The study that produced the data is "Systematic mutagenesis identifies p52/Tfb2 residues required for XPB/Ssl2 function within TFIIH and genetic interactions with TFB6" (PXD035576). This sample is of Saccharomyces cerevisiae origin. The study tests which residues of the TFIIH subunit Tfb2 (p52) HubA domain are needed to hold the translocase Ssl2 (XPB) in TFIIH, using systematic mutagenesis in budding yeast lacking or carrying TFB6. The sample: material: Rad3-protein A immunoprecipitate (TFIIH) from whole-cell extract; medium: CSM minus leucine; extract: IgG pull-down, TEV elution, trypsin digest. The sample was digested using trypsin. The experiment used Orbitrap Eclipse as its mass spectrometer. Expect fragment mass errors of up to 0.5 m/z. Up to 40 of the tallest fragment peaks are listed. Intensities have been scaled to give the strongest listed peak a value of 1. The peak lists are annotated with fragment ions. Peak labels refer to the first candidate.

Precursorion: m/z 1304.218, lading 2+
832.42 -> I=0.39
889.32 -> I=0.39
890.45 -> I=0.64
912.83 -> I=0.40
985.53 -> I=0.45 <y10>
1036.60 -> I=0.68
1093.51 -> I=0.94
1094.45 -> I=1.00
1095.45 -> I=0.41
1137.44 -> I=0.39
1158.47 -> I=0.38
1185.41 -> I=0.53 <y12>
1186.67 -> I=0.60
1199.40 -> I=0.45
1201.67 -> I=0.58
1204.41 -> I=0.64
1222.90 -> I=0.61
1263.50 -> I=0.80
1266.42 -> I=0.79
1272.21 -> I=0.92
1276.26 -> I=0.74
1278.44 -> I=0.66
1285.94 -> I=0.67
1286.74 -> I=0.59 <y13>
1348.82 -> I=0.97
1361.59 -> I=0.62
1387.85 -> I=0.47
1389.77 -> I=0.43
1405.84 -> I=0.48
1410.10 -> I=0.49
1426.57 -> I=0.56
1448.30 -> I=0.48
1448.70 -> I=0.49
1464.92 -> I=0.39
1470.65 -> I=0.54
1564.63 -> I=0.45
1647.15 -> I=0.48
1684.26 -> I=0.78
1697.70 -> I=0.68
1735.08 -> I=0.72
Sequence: AAIYLTAVLEYLTAEVLELAGNAAK
Estimated confidence: tentative
Observed mass: 2606.421 Da